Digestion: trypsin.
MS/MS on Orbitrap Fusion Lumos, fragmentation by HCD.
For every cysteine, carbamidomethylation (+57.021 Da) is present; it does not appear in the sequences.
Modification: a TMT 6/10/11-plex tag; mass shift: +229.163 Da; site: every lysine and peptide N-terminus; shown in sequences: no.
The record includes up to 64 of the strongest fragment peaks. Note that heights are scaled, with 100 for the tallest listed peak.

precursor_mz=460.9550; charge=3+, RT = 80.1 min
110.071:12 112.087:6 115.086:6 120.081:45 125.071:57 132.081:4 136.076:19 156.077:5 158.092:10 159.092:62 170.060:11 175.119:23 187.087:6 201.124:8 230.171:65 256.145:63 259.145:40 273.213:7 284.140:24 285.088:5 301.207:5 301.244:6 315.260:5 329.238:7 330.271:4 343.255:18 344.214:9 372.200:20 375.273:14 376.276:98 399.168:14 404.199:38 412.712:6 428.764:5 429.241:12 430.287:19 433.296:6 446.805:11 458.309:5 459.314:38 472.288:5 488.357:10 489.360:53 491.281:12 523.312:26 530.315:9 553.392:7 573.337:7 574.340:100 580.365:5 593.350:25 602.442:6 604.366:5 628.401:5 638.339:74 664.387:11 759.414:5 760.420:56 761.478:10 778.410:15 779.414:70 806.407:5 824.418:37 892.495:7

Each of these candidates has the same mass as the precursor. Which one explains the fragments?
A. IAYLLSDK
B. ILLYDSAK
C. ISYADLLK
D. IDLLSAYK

Answer: C

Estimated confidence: 99%
Fragment annotation:
Y immonium	136.076
intact tag	230.171
a1	315.260
b1	343.255
y1	376.276
b2	430.287
y2	489.360
b3	593.350
y3	602.442
b4	664.387
b5	779.414
b6	892.495